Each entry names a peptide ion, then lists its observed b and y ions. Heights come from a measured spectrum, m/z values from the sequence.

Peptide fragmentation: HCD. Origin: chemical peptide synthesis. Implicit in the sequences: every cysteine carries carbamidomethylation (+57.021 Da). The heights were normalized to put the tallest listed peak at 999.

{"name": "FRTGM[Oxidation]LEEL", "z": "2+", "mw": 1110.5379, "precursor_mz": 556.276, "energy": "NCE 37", "peakList": [[132.102,599,"y1"],[261.145,33,"y2"],[304.177,166,"b2"],[305.144,222,"b5^2"],[361.686,33,"b6^2"],[405.224,33,"b3"],[462.246,178,"b4"],[609.281,999,"b5"],[722.365,477,"b6"],[851.408,477,"b7"],[980.451,200,"b8"]]}

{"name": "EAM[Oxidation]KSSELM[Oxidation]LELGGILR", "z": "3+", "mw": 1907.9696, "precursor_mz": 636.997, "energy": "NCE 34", "peakList": [[175.119,150,"y1"],[201.087,30,"b2"],[288.203,60,"y2"],[348.122,30,"b3"],[390.166,70,"b7^2"],[401.287,30,"y3"],[446.708,60,"b8^2"],[458.309,160,"y4"],[515.330,999,"y5"],[520.225,110,"b9^2"],[576.767,20,"b10^2"],[628.414,889,"y6"],[757.457,529,"y7"],[779.324,80,"b7"],[781.435,10,"y14^2"],[854.952,10,"y15^2"],[870.541,410,"y8"],[892.408,90,"b8"],[1017.576,30,"y9"],[1039.443,60,"b9"]]}

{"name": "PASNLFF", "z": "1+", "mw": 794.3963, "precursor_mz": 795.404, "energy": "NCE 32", "peakList": [[166.086,160,"y1"],[169.097,390,"b2"],[256.129,400,"b3"],[313.155,160,"y2"],[370.172,999,"b4"],[483.256,849,"b5"],[630.325,130,"b6"]]}

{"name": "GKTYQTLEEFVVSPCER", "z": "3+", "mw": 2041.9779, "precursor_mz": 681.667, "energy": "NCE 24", "peakList": [[175.119,42,"y1"],[186.124,83,"b2"],[281.126,125,"y4^2"],[304.162,21,"y2"],[324.642,125,"y5^2"],[374.176,62,"y6^2"],[423.711,21,"y7^2"],[464.192,21,"y3"],[497.245,42,"y8^2"],[525.759,62,"b9^2"],[561.245,500,"y4"],[578.293,42,"b5"],[599.293,125,"b10^2"],[648.277,853,"y5"],[648.827,125,"b11^2"],[679.341,42,"b6"],[698.361,42,"b12^2"],[741.877,62,"b13^2"],[747.345,999,"y6"],[792.425,62,"b7"],[846.414,208,"y7"],[921.468,62,"b8"],[993.482,62,"y8"],[1050.510,146,"b9"],[1122.525,21,"y9"],[1197.579,208,"b10"],[1296.647,125,"b11"],[1395.715,21,"b12"]]}

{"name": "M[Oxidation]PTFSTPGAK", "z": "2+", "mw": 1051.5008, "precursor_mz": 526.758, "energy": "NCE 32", "peakList": [[147.113,200,"y1"],[218.150,80,"y2"],[245.095,470,"b2"],[275.171,60,"y3"],[346.143,60,"b3"],[372.224,999,"y4"],[453.240,230,"y9^2"],[473.272,160,"y5"],[560.304,470,"y6"],[707.372,430,"y7"],[808.420,450,"y8"],[835.365,30,"b8"],[905.473,250,"y9"]]}

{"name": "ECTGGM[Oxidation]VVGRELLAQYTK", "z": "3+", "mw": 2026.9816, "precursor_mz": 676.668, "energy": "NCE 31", "peakList": [[147.113,310,"y1"],[248.160,280,"y2"],[290.081,240,"b2"],[411.224,220,"y3"],[539.282,130,"y4"],[561.319,70,"y9^2"],[589.830,759,"y10^2"],[610.320,280,"y5"],[639.364,549,"y11^2"],[688.898,559,"y12^2"],[723.404,220,"y6"],[762.416,200,"y13^2"],[790.927,400,"y14^2"],[819.438,999,"y15^2"],[836.488,50,"y7"],[869.961,929,"y16^2"],[941.445,30,"b17^2"],[949.977,30,"y17^2"],[965.530,50,"y8"],[1178.653,40,"y10"]]}

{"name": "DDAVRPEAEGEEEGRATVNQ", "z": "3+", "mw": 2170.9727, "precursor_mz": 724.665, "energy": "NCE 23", "peakList": [[147.076,370,"y1"],[231.061,80,"b2"],[261.119,320,"y2"],[302.098,70,"b3"],[360.188,60,"y3"],[401.167,40,"b4"],[427.704,20,"b8^2"],[437.723,10,"y8^2"],[461.235,30,"y4"],[492.225,40,"b9^2"],[502.244,20,"y9^2"],[520.736,40,"b10^2"],[557.268,90,"b5"],[585.257,110,"b11^2"],[595.276,20,"y11^2"],[649.778,80,"b12^2"],[714.300,40,"b13^2"],[745.395,110,"y7"],[783.363,50,"b7"],[808.363,20,"y15^2"],[820.861,100,"b15^2"],[854.400,80,"b8"],[856.380,180,"b16^2"],[874.438,80,"y8"],[886.414,40,"y16^2"],[906.903,420,"b17^2"],[935.948,20,"y17^2"],[956.438,999,"b18^2"],[971.467,30,"y18^2"],[983.443,120,"b9"],[1003.480,60,"y9"],[1013.459,829,"b19^2"],[1040.464,80,"b10"],[1169.507,60,"b11"]]}

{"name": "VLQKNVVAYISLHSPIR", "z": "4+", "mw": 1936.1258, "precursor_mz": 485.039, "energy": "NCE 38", "peakList": [[175.119,360,"y1"],[213.160,170,"b2"],[288.203,20,"y2"],[292.182,20,"b5^2"],[305.177,300,"y5^2"],[341.218,90,"b3"],[361.719,60,"y6^2"],[385.256,320,"y3"],[405.235,200,"y7^2"],[452.266,60,"y12^3"],[461.777,140,"y8^2"],[469.313,30,"b4"],[472.288,649,"y4"],[578.827,120,"y10^2"],[583.356,320,"b5"],[609.347,659,"y5"],[628.362,20,"y11^2"],[682.425,280,"b6"],[722.431,240,"y6"],[809.463,999,"y7"],[922.547,300,"y8"],[1085.610,100,"y9"],[1156.647,100,"y10"],[1255.716,30,"y11"]]}

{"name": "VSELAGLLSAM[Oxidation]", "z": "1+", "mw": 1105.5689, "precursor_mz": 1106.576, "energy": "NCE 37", "peakList": [[166.053,999,"y1"],[187.108,180,"b2"],[237.090,629,"y2"],[316.150,360,"b3"],[324.122,360,"y3"],[429.234,160,"b4"],[437.206,120,"y4"],[500.271,100,"b5"],[557.293,240,"b6"],[670.377,70,"b7"]]}